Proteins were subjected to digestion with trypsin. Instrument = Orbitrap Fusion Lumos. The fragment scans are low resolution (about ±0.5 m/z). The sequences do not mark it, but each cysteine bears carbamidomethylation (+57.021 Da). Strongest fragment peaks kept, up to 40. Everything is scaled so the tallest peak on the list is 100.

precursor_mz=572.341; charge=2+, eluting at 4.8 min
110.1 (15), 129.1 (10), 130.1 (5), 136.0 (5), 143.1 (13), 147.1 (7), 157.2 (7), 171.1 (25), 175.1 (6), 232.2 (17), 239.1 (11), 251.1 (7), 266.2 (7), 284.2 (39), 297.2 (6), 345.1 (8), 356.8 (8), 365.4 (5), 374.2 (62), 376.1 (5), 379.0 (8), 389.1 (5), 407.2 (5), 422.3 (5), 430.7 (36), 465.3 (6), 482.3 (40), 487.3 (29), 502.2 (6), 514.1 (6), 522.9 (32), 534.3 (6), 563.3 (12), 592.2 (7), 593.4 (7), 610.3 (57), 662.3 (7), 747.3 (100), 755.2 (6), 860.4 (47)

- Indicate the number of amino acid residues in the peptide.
  It has 10 residues.

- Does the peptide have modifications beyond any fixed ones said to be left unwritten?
  No.

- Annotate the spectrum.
  y1 +R at 175.1, y2 +G at 232.2, y3 +L at 345.1, y4 +H at 482.3, y5 +Q at 610.3, y6 +H at 747.3, y6²⁺ at 374.2, y7 +I at 860.4, y7²⁺ at 430.7, y8²⁺ +I at 487.3, y9²⁺ +A at 522.9, b2 +VA at 171.1, b3 +I at 284.2, b5 +IH at 534.3, b6 +Q at 662.3, y4-NH3 at 465.3, y5-H2O at 592.2, b3-H2O at 266.2, a2 at 143.1, precursor-H2O²⁺ at 563.3, Imm-H at 110.1

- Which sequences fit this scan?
  VAIIHQHLGR
Confidence: confident

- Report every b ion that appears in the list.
  b2, b3, b5 and b6.

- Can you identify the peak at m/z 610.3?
  mz=610.3; ion=y5; description=the last 5 residues (QHLGR), charge 1+